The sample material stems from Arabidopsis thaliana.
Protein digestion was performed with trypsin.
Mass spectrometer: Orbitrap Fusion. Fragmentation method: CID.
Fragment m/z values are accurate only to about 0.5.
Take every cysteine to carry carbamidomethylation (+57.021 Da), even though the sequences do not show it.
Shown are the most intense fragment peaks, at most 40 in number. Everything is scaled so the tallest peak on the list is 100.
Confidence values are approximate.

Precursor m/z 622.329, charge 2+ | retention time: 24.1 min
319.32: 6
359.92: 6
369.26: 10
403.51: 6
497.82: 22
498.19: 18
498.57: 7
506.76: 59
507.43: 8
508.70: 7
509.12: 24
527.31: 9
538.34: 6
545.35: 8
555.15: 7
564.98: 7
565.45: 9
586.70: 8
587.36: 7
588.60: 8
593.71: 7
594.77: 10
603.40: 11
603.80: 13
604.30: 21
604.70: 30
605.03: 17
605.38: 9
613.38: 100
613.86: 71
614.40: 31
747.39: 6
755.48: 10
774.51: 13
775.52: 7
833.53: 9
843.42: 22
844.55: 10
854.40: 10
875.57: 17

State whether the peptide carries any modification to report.
No, nothing to report.

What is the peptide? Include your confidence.
  CAHTLTAVAATK	99%

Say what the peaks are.
y3 319.32, b3 369.26, y10²⁺ 506.76, b5-H2O 565.45, precursor-H2O²⁺ 613.38, b7 755.48, y8 774.51, y8 iso1 775.52, b8 854.40, y9 875.57